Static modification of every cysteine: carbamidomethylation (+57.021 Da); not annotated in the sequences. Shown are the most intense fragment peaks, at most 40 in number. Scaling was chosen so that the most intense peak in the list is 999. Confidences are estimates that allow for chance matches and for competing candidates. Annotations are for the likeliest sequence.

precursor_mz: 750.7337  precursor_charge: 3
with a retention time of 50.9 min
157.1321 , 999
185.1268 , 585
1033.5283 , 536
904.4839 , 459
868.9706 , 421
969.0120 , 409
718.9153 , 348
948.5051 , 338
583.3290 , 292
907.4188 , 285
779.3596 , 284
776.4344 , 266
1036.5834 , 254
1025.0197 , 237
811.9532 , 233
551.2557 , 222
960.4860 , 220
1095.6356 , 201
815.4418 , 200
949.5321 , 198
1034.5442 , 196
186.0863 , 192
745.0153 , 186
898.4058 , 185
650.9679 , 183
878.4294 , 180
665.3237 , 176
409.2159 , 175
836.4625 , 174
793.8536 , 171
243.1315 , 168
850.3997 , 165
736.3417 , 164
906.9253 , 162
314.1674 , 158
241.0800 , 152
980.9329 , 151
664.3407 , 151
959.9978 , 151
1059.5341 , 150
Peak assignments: 583.33 y(4) | 1095.64 y(8) | 718.92 y(11)^2 | 776.43 y(12)^2 | 811.95 y(13)^2 | 868.97 y(14)^2 | 904.48 y(15)^2 | 969.01 y(16)^2 | 1033.53 y(17)^2 | 185.13 b(2) | 314.17 b(3) | 949.53 y(7)-H2O | 960.00 y(16)-H2O^2 | 960.49 y(16)-NH3^2 | 1025.02 y(17)-NH3^2 | 157.13 a(2) | 186.09 AN internal | 243.13 LE internal
Rank 1: ALEEANADLEVKIRDWHLK
Certainty: secure
Modifications: none
Theoretical neutral mass: 2249.1804 Da
Precursor error: -0.5 ppm
Source protein: Keratin, type I cytoskeletal 13 (KRT13, P13646)
Residues the ladder does not order: A1-L2, L9-V11, K12-D15, W16-K19

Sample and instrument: The sample analysed here came from Homo sapiens. Proteolysis was carried out with trypsin. The fragmentation method was HCD.